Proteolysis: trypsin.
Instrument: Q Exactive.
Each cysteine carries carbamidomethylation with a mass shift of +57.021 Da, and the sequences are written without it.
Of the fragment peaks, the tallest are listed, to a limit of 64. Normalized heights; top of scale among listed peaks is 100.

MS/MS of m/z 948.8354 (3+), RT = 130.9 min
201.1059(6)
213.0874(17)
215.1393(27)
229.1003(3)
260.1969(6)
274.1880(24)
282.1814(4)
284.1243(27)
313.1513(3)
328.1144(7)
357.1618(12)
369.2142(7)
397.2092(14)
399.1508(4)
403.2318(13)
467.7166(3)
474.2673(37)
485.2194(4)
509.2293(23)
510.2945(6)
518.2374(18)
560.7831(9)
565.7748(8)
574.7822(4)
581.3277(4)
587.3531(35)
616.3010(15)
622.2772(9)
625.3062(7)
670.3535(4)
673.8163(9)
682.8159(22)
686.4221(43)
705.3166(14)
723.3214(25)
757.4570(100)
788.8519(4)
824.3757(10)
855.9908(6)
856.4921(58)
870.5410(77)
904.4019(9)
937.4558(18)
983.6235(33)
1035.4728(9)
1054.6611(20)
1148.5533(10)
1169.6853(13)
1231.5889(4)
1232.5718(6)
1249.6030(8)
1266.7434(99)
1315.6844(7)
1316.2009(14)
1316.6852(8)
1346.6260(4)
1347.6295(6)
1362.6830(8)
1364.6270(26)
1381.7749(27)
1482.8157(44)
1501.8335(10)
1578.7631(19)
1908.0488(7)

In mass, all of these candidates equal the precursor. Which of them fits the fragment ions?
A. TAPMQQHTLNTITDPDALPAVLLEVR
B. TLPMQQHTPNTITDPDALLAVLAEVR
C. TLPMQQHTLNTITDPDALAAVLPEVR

B
A count of matched b and y ions gives 2 for A, 23 for B and 6 for C.

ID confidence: very strong
Labelled peaks:
201.11  internal PM-CO
213.09  internal DP
215.14  b2
229.10  internal PM
274.19  y2
284.12  internal PDA
313.15  internal TPN
328.11  internal DPD
357.16  internal PMQ
397.21  internal PDAL
399.15  internal DPDA
403.23  y3
474.27  y4
485.22  internal PMQQ
510.29  internal PDALL
565.77  b10-H2O++
574.78  b10++
581.33  internal PDALLA
587.35  y5
616.30  b11-H2O++
622.28  internal PMQQH
625.31  b11++
686.42  y6
723.32  internal PMQQHT
757.46  y7
870.54  y8
937.46  b8
983.62  y9
1054.66  y10
1148.55  b10
1169.69  y11
1231.59  b11-H2O
1232.57  b11-NH3
1249.60  b11
1266.74  y12
1315.68  y24++
1362.68  b12
1381.77  y13
1482.82  y14
1578.76  b14
1908.05  y18